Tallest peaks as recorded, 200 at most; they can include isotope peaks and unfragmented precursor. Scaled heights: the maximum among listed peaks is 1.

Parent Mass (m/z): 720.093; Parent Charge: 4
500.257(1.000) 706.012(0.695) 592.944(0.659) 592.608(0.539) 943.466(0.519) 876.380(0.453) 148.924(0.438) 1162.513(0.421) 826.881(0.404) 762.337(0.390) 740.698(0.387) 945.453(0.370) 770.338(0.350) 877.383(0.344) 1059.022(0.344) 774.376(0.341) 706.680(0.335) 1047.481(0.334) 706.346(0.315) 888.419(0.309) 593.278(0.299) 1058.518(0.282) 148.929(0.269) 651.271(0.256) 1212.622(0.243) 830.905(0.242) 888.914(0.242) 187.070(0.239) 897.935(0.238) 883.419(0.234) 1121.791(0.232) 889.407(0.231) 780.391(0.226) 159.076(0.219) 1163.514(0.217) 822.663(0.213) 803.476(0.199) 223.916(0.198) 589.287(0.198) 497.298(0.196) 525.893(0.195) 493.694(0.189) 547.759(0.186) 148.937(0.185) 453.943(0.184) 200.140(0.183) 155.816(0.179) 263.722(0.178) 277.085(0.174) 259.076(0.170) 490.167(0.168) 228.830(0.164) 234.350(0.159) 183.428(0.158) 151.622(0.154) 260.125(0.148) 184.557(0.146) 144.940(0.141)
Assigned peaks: 500.257 (y4+), 762.337 (y6+ +MM), 876.380 (y7+ +N), 770.338 (y13++), 826.881 (y14++ +L), 187.070 (b2+ +DA), 883.419 (b8+), 888.419 (b17++), 1058.518 (b20++ +ILN), 547.759 (b11-H2O++), 159.076 (a2+), 877.383 (y7+ iso1), 888.914 (b17++ iso1), 889.407 (b17++ iso2), 1059.022 (b20++ iso1)
Sequences that fit:
1) DAENKPVEGTAILGQVDILNMMPNNR with a calcium ion in place of two protons (+37.947 Da) (unlocalised) (confidence 0.40)
Measured neutral mass: 2876.343 Da

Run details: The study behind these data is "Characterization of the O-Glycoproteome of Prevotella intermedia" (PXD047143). Sampled organism(s): Prevotella intermedia ATCC 25611 = DSM 20706. Sample details: strain: ATCC 25611. The peptides result from digestion with trypsin. The instrument was Orbitrap Fusion Lumos.